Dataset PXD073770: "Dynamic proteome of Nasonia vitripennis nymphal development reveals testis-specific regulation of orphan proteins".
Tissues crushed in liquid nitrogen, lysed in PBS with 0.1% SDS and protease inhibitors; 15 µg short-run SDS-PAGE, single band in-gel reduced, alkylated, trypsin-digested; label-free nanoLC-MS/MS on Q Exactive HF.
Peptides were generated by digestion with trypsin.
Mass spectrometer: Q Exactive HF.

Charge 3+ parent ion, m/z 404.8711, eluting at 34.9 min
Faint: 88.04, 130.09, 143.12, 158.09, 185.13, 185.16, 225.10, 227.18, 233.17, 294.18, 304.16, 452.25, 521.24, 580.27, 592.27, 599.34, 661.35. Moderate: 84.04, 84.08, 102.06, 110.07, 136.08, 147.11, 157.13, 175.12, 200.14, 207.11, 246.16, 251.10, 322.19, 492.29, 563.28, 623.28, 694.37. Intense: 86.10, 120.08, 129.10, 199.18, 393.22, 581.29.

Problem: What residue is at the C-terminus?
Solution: The residue is arginine (R).

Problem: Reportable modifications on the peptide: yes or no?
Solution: No modifications to list.

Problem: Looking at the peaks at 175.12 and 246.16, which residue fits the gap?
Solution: With a residue mass of 71.04, alanine (A) matches the gap of 71.04.

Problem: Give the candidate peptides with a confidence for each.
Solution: DYKNAEVFAR
Probability: 0.99

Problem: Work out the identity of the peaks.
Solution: 120.08 is imm F, 393.22 is y(3), 84.08 is imm K-NH3, 175.12 is y(1), 136.08 is imm Y, 492.29 is y(4), 102.06 is imm E, 251.10 is a(2), 246.16 is y(2), 84.04 is imm E-H2O, 88.04 is a(1), 592.27 is b(5), 158.09 is y(1)-NH3, 521.24 is b(4)

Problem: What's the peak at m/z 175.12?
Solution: m/z 175.12 corresponds to y(1), i.e. the last residue (R), charge 1+.

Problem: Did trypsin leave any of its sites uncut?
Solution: 1: after K3.